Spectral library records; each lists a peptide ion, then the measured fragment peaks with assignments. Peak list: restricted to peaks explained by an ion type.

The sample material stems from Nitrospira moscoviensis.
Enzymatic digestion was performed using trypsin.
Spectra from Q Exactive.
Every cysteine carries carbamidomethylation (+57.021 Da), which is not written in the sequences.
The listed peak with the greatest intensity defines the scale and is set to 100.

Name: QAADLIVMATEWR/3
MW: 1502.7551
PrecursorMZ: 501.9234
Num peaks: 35
104.053 75 Imm-M
158.092 22 y1-NH3
159.091 21 Imm-W
175.090 22 int(MA-CO)
175.118 70 y1
187.070 16 int(AD)
199.179 16 int(LI-CO)
200.103 25 b2
203.085 10 int(MA)
203.120 23 int(VM-CO)
227.174 12 int(LI)
231.115 11 int(VM)
258.107 24 int(AAD)
271.139 13 b3
344.168 37 y2-NH3
361.196 98 y2
368.155 33 b4-H2O
369.138 53 b4-NH3
371.192 34 int(AADL)
386.165 32 b4
413.237 10 int(ADLI)
481.238 38 b5-H2O
482.225 22 b5-NH3
490.235 25 y3
499.243 40 b5
584.336 15 a6
591.286 73 y4
594.318 20 b6-H2O
595.307 12 b6-NH3
612.328 25 b6
644.311 21 y5-H2O
662.322 100 y5
775.343 18 y6-H2O
793.359 88 y6
892.423 27 y7
Reliability: 99%

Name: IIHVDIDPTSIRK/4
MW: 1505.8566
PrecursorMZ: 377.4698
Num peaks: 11
110.071 100 Imm-H
129.102 62 y1-H2O
147.112 12 y1
289.668 14 b5++
351.217 56 y6++
364.233 25 b3
416.296 16 y3
503.329 65 y4
578.326 44 b5
604.374 62 y5
701.427 24 y6
Reliability: 98%

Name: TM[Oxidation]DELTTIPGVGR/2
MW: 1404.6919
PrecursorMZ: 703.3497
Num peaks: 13
158.092 11 y1-NH3
175.118 55 y1
185.091 9 b2-CH4SO
232.140 19 y2
249.089 33 b2
364.113 17 b3
485.279 100 y5
598.358 18 y6
699.416 19 y7
800.460 59 y8
913.531 27 y9
1042.572 14 y10
1157.587 26 y11
Reliability: 99%